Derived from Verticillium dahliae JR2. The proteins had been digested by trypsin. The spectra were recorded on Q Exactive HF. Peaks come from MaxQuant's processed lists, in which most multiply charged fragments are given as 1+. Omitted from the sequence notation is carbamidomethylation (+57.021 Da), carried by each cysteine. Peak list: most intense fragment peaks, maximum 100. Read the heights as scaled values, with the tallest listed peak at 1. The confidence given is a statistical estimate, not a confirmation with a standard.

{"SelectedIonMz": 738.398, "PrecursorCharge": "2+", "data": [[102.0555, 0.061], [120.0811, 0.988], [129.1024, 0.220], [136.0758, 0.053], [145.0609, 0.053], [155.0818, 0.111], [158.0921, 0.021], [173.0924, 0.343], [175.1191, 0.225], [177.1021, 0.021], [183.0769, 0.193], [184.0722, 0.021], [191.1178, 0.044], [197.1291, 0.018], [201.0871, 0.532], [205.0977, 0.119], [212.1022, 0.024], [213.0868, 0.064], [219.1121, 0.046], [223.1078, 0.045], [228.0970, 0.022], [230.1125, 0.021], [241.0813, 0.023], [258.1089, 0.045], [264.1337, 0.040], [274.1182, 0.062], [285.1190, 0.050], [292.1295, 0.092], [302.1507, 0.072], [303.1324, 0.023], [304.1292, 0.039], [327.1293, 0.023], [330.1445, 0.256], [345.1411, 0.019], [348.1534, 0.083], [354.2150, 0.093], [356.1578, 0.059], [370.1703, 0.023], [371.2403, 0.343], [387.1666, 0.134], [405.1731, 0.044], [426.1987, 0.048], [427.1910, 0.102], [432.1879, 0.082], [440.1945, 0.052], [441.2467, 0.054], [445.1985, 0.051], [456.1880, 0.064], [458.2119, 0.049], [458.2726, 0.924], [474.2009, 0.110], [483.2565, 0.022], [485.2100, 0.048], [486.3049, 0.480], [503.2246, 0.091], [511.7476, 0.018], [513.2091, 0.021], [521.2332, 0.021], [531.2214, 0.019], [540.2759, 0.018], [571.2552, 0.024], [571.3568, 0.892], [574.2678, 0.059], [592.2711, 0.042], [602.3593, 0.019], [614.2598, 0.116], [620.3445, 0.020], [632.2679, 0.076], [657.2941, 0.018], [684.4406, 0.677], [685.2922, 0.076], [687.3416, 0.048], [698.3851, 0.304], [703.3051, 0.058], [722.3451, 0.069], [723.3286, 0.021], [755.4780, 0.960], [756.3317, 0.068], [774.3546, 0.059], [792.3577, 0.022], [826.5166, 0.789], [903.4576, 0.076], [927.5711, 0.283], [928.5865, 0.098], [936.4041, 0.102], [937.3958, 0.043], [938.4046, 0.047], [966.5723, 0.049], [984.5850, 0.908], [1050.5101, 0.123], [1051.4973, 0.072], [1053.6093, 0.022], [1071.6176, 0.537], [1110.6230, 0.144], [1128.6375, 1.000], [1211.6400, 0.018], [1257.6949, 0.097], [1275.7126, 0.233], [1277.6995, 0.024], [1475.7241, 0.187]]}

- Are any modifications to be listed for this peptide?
  No modification to report.

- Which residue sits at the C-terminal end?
  Arginine, symbol R.

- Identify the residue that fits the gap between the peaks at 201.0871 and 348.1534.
  With a residue mass of 147.0684, phenylalanine (F) matches the gap of 147.0663.

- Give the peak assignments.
  175.12 (y1); 371.24 (y3); 458.27 (y4); 571.36 (y5); 684.44 (y6); 755.48 (y7); 826.52 (y8); 927.57 (y9); 984.59 (y10); 1071.62 (y11); 1128.64 (y12); 1275.71 (y13); 201.09 (b2); 348.15 (b3); 405.17 (b4); 792.36 (b9); 158.09 (y1-NH3); 354.22 (y3-NH3); 441.25 (y4-NH3); 966.57 (y10-H2O); 1053.61 (y11-H2O); 1110.62 (y12-H2O); 1257.69 (y13-H2O); 183.08 (b2-H2O); 330.14 (b3-H2O); 387.17 (b4-H2O); 474.20 (b5-H2O); 531.22 (b6-H2O); 632.27 (b7-H2O); 703.31 (b8-H2O); 102.06 (a1); 173.09 (a2); 145.06 (internal GS); 177.10 (internal FG-CO); 191.12 (internal AF-CO); 197.13 (internal PV); 205.10 (internal FG); 212.10 (internal GTA-H2O); 219.11 (internal AF); 230.11 (internal GTA); 274.12 (internal FGS-H2O); 292.13 (internal FGS); 303.13 (internal GSGT); 120.08 (immonium F)

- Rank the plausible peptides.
    EAFGSGTAAIISPVR 99%

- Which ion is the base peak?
  The peak at m/z 1128.6375 is y12: the last 12 residues (GSGTAAIISPVR), charge 1+.

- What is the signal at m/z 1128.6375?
  Peak at m/z 1128.6375, assigned y12: the last 12 residues (GSGTAAIISPVR), charge 1+.

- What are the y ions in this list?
  y1, y3, y4, y5, y6, y7, y8, y9, y10, y11, y12 and y13.